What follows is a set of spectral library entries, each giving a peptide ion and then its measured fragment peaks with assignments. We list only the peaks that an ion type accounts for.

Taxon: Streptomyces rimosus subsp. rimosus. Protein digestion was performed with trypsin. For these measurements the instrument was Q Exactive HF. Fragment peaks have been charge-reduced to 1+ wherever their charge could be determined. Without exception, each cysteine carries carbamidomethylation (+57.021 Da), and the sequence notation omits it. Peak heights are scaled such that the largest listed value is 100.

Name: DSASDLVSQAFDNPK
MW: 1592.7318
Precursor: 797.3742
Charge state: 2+
Peak	m/e	int	assignment
1	120.081	33	immonium F
2	129.103	16	y1-H2O
3	147.113	13	y1
4	185.056	20	b2-H2O
5	203.067	13	b2
6	244.166	23	y2
7	256.094	36	b3-H2O
8	274.103	24	b3
9	358.210	20	y3
10	458.153	15	b5-H2O
11	473.236	15	y4
12	476.164	14	b5
13	589.248	13	b6
14	691.349	37	y6
15	819.406	18	y7
16	906.433	100	y8
17	1005.505	59	y9
18	1118.588	18	y10
19	1233.616	15	y11
//
Posterior probability: 99%

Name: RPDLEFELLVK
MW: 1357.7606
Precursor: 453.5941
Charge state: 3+
Peak	m/e	int	assignment
1	102.056	42	immonium E
2	120.081	100	immonium F
3	129.103	11	y1-H2O
4	130.087	7	y1-NH3
5	147.113	15	y1
6	228.172	3	y2-H2O
7	237.135	6	b2-NH3
8	246.181	9	y2
9	254.159	4	b2
10	359.266	5	y3
11	369.189	41	b3
12	390.204	6	LEF internal
13	472.351	8	y4
14	482.274	23	b4
15	601.389	7	y5
16	611.317	23	b5
17	748.467	6	y6
18	758.384	3	b6
19	887.425	3	b7
//
Posterior probability: 99%

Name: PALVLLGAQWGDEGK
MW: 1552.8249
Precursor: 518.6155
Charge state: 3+
Peak	m/e	int	assignment
1	129.103	70	y1-H2O
2	130.087	36	y1-NH3
3	141.103	48	a2
4	147.113	50	y1
5	159.092	100	immonium W
6	169.098	67	b2
7	186.124	20	y2-H2O
8	204.135	40	y2
9	282.182	72	b3
10	315.166	39	y3-H2O
11	333.178	37	y3
12	353.257	26	a4
13	381.250	61	b4
14	494.335	74	b5
15	505.227	81	y5
16	691.303	74	y6
17	802.345	45	y7-NH3
//
Posterior probability: 99%

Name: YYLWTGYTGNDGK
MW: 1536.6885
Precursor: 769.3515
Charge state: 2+
Peak	m/e	int	assignment
1	129.103	16	y1-H2O
2	130.087	7	y1-NH3
3	136.076	87	immonium Y
4	147.113	13	y1
5	159.092	28	immonium W
6	204.134	9	y2
7	299.140	100	a2
8	327.135	80	b2
9	433.208	8	y4
10	440.222	13	b3
11	490.227	19	y5
12	591.274	27	y6
13	754.340	7	y7
14	811.359	36	y8
15	912.406	54	y9
16	1080.477	8	y10-H2O
17	1098.489	37	y10
18	1211.578	21	y11
//
Posterior probability: 99%

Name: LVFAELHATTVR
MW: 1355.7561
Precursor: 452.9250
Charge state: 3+
Peak	m/e	int	assignment
1	102.055	6	immonium E
2	110.072	57	immonium H
3	112.087	3	immonium R-NH3
4	120.081	100	immonium F
5	155.081	3	AT-H2O internal
6	157.109	3	y1-H2O
7	158.093	4	y1-NH3
8	173.093	4	AT internal
9	175.120	24	y1
10	185.165	65	a2
11	191.119	34	FA-CO internal
12	201.087	8	AE internal
13	213.160	19	b2
14	219.113	33	FA internal
15	223.155	3	LH-CO internal
16	251.151	8	LH internal
17	348.156	17	FAE internal
18	454.751	5	y8-H2O^2
19	476.285	10	y4
20	547.321	29	y5
21	684.380	65	y6
22	797.465	12	y7
23	997.545	15	y9
24	1144.612	17	y10
//
Posterior probability: 99%

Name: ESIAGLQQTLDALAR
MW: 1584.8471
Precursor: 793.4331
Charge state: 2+
Peak	m/e	int	assignment
1	175.119	55	y1
2	199.072	17	b2-H2O
3	217.082	21	b2
4	242.150	46	IAG internal
5	312.155	58	b3-H2O
6	329.183	16	SIAG internal
7	330.167	17	b3
8	430.279	34	y4
9	440.214	23	b5-H2O
10	545.305	15	y5
11	658.392	15	y6
12	759.440	36	y7
13	887.498	53	y8
14	998.525	25	y9-NH3
15	1015.557	88	y9
16	1128.634	28	y10
17	1185.664	100	y11
18	1256.704	45	y12
//
Posterior probability: 99%